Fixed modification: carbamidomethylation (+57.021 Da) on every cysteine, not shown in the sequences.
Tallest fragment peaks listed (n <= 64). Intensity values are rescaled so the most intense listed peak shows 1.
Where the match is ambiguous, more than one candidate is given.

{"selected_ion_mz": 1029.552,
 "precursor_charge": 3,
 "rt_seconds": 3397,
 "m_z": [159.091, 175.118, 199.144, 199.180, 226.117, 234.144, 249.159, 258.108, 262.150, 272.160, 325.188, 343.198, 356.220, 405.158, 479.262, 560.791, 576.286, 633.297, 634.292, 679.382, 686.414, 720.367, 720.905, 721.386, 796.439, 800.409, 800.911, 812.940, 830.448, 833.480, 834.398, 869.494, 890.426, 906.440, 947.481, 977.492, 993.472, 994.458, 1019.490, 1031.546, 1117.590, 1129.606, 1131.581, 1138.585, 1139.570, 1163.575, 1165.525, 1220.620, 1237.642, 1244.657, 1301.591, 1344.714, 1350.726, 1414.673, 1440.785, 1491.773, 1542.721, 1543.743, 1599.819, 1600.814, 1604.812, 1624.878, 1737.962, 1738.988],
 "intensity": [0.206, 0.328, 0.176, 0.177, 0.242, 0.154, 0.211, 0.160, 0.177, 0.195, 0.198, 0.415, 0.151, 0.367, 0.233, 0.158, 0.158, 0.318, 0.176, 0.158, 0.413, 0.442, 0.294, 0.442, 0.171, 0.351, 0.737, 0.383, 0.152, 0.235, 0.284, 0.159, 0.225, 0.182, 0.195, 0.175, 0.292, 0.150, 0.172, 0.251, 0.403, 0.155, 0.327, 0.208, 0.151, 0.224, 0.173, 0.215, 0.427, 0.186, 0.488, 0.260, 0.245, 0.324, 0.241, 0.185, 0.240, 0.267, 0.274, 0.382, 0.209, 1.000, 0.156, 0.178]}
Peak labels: -
Likeliest peptide: none found
Measured neutral mass: 3085.634 Da

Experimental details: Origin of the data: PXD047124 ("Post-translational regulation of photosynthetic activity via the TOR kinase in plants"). Taxonomy: Nicotiana benthamiana. Sample details: material: leaf; treatment: biotin labelling; time: 2 h; extract: streptavidin enrichment of biotinylated proteins. The digesting enzyme was trypsin. Spectra were acquired by HCD fragmentation; the instrument was Q Exactive.